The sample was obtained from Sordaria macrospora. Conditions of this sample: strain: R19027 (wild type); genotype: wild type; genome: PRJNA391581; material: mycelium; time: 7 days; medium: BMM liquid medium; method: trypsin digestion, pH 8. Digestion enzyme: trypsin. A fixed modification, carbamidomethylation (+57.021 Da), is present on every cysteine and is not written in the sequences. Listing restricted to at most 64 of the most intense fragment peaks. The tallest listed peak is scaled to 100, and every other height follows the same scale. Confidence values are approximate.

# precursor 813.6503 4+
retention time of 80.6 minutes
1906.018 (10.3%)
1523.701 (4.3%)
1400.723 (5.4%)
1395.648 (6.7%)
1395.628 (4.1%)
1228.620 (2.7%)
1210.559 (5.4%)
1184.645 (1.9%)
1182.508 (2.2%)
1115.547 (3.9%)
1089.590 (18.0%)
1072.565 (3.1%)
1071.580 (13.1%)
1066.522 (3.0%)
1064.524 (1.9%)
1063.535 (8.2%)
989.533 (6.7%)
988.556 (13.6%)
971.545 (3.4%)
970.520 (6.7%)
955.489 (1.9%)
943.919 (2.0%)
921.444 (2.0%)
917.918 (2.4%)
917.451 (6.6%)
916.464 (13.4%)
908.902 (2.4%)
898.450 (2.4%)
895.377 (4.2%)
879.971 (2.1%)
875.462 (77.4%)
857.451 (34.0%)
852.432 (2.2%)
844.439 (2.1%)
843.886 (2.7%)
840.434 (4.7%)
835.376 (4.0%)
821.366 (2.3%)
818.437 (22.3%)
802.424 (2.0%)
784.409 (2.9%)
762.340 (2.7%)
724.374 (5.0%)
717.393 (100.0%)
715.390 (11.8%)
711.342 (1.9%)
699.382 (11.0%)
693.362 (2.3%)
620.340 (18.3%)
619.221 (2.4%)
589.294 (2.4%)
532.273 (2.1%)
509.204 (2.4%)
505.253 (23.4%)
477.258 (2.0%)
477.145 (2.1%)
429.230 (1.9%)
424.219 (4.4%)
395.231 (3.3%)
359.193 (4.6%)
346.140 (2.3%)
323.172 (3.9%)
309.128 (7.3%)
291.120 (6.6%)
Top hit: GNHPVPISNFM(+15.99)NAQYFSEITLGTPPQTFK (confidence 0.99)
Formula: C148H219N37O44S | Calculated mass: 3250.5757 Da | Error: -1.1 ppm | Explained intensity: 82% | Backbone bonds with an ion: 17 of 28 | Stretches of unproven order: G1-H3, P4-V5, P6-I7, N12-A13, F16-I19, P25-Q26, T27-K29
Peak identities: {"y(3)+": 395.23, "y(5)+": 620.34, "y(6)+": 717.39, "y(7)+": 818.44, "y(8)+": 875.46, "y(9)+": 988.56, "y(10)+": 1089.59, "b(3)+": 309.13, "b(5)+": 505.25, "b(7)+": 715.39, "b(8)+": 802.42, "b(9)+": 916.46, "b(10)+": 1063.54, "b(10)++": 532.27, "b(11)+": 1210.56, "b(13)+": 1395.65, "b(14)+": 1523.70, "b(15)++": 843.89, "y(6)-H2O+": 699.38, "y(8)-H2O+": 857.45, "y(8)-H2O++": 429.23, "y(9)-H2O+": 970.52, "y(10)-H2O+": 1071.58, "y(10)-NH3+": 1072.57, "y(11)-H2O+": 1184.65, "y(13)-H2O+": 1400.72, "y(17)-H2O++": 955.49, "b(3)-H2O+": 291.12, "b(8)-H2O+": 784.41, "b(9)-H2O+": 898.45, "b(15)-NH3++": 835.38, "b(16)-NH3++": 908.90, "a(5)+": 477.26, "int(PPQ)": 323.17, "int(TPPQ)": 424.22}